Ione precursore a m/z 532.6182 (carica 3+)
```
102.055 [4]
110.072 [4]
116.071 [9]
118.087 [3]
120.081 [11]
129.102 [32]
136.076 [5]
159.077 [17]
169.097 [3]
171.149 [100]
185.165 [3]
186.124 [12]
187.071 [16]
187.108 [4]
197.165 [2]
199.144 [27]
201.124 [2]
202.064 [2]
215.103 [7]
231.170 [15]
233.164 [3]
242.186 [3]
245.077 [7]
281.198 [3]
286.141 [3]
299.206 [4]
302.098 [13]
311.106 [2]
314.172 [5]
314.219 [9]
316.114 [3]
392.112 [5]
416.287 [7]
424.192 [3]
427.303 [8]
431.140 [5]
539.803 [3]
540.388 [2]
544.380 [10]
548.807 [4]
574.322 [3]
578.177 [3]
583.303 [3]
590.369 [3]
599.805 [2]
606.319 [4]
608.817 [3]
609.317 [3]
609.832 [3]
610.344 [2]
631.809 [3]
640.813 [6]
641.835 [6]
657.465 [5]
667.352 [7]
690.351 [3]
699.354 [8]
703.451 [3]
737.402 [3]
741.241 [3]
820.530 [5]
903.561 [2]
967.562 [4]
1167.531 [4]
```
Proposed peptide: VVDADEM(ox)YLKGKLV [very strong]
Chemical formula: C71H118N16O23S
Precursor error: +3.2 ppm
Matched intensity: 74%
Backbone bonds with an ion: 11 of 13
Observed mass: 1594.833 Da
Order not shown by the fragments: G11-K12
Fragment matches:
| m/z | ion |
|---|---|
| 102.055 | Imm-E |
| 118.087 | y1 |
| 136.076 | Imm-Y |
| 159.077 | int. DA-28 |
| 171.149 | a2 |
| 186.124 | int. KG |
| 187.071 | int. DA |
| 187.108 | int. VD-28 |
| 199.144 | b2 |
| 215.103 | int. VD |
| 231.170 | y2 |
| 242.186 | int. LK |
| 245.077 | int. DE |
| 286.141 | int. VDA |
| 299.206 | int. LKG |
| 302.098 | int. DAD |
| 311.106 | int. M(ox)Y |
| 314.172 | b3 |
| 314.219 | int. KGK |
| 316.114 | int. ADE |
| 392.112 | int. DEM(ox) |
| 416.287 | y4 |
| 424.192 | int. M(ox)YL |
| 427.303 | int. LKGK |
| 431.140 | int. DADE |
| 539.803 | y9-18(2+) |
| 544.380 | y5 |
| 548.807 | y9(2+) |
| 574.322 | y10-64(2+) |
| 606.319 | y10(2+) |
| 641.835 | y11(2+) |
| 657.465 | y6 |
| 667.352 | y12-64(2+) |
| 690.351 | y12-18(2+) |
| 699.354 | y12(2+) |
| 820.530 | y7 |
| 903.561 | y8-64 |
| 967.562 | y8 |

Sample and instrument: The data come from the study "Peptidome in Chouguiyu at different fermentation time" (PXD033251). Material from Siniperca chuatsi was analysed. Sample conditions: material: fermented fish (Chouguiyu); treatment: spontaneous fermentation; time: 8 days fermentation; extract: peptide extract (0.01 M HCl, ethanol deproteinised). Protease treatment was omitted before the peptides were measured. The instrument was Q Exactive HF, and the fragmentation method was HCD.